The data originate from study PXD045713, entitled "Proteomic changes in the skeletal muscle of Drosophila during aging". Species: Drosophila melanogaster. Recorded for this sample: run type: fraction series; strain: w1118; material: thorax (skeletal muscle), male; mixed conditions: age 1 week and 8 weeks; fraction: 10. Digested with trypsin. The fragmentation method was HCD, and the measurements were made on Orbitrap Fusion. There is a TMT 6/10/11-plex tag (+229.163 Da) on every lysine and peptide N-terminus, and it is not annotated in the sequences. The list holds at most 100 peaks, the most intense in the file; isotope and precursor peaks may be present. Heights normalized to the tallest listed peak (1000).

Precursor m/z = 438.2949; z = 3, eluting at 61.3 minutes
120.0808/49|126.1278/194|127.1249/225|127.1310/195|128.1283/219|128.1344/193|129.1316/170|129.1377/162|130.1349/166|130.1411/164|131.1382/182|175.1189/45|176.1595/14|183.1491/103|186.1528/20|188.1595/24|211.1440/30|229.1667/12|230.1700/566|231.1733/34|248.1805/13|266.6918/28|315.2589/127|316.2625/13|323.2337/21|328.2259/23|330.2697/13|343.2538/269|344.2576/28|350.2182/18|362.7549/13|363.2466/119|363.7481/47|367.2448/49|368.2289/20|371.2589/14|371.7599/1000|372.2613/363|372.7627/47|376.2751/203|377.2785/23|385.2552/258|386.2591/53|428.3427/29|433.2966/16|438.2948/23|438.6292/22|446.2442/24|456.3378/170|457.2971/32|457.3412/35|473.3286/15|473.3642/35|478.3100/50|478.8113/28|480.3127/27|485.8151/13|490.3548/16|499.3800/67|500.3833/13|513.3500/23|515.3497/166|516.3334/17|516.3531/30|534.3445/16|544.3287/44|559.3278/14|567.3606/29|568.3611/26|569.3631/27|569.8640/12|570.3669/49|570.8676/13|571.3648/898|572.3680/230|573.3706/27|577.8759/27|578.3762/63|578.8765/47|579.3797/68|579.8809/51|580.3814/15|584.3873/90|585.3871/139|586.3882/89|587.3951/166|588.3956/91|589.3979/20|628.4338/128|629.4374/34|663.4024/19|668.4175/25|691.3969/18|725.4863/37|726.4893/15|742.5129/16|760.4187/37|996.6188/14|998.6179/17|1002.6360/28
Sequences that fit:
  LLDPIRK 0.99
Chemical formula: C55[13C]8H111N13[15N]2O14
Matched intensity: 76%
Bond coverage: 6 of 6
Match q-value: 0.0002
Protein's organism: Drosophila melanogaster
Residues the ladder does not order: none
Labelled peaks: 371.7599 = y4^2, 571.3648 = b3, 230.1700 = tag ion, 372.2613 = y4^2 isotope, 343.2538 = b1, 572.3680 = b3 isotope, 127.1249 = reporter, 128.1283 = reporter, 376.2751 = y1, 127.1310 = reporter, 126.1278 = reporter, 128.1344 = reporter, 131.1382 = reporter, 129.1316 = reporter, 456.3378 = b2, 130.1349 = reporter, 515.3497 = y2-NH3, 130.1411 = reporter, 129.1377 = reporter, 628.4338 = y3-NH3, 315.2589 = a1, 363.2466 = y4-NH3^2, 183.1491 = int. PI-CO, 367.2448 = int. PIR, 363.7481 = y4-NH3^2 isotope, 372.7627 = y4^2 2nd isotope, 725.4863 = y4-NH3, 457.3412 = b2 isotope, 231.1733 = tag ion isotope, 629.4374 = y3-NH3 isotope, 211.1440 = int. PI, 516.3531 = y2-NH3 isotope, 428.3427 = a2, 344.2576 = b1 isotope, 266.6918 = y2^2, 573.3706 = b3 2nd isotope, 668.4175 = b4, 377.2785 = y1 isotope, 438.2948 = precursor^3, 438.6292 = precursor^3 isotope, 323.2337 = y3^2, 742.5129 = y4, 726.4893 = y4-NH3 isotope, 316.2625 = a1 isotope, 485.8151 = y6^2